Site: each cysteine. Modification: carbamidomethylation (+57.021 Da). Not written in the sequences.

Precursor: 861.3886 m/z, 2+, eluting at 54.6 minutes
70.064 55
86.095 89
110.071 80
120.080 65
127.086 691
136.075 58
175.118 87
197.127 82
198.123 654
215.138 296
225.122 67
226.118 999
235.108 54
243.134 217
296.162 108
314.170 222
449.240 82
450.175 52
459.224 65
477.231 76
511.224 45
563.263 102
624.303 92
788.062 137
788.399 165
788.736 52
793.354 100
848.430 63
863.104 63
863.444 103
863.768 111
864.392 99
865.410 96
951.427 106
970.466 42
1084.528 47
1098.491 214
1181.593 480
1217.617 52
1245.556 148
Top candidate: EIAYFFSATELCDR
Reliability: 99%
Mods: only the fixed ones
Molecular formula: C77H112N18O25S
Calculated monoisotopic mass: 1720.7767 Da
Precursor error: -8.1 ppm
Bond coverage: 10 of 13
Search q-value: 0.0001
Source protein: Nucleoside diphosphate kinase (ndk, A0ABR6V4C0)
Position in protein: 128-141
Species: Pseudomonas taiwanensis
Observed mass: 1720.763 Da
Residues the ladder does not order: E1-I2, T9-E10, C12-D13
What each peak is: 86.095 (immonium L/I); 120.080 (immonium F); 136.075 (immonium Y); 175.118 (y(1)); 215.138 (a(2)); 225.122 (b(2)-H2O); 243.134 (b(2)); 296.162 (b(3)-H2O); 314.170 (b(3)); 449.240 (a(4)); 450.175 (y(3)); 459.224 (b(4)-H2O); 477.231 (b(4)); 563.263 (y(4)); 624.303 (b(5)); 793.354 (y(6)); 864.392 (y(7)); 951.427 (y(8)); 1098.491 (y(9)); 1245.556 (y(10))

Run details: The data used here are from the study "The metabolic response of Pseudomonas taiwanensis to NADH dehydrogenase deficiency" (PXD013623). Sample origin: Pseudomonas taiwanensis. The study tests whether the three respiratory-chain NADH dehydrogenases of the obligate aerobe Pseudomonas taiwanensis are essential, and how knocking out their genes affects physiology and metabolism. Proteomes of wild type and knockout strains were sampled at early, mid and late exponential growth. The peptides result from digestion with trypsin. MS used: 6550 iFunnel Q-TOF LC/MS.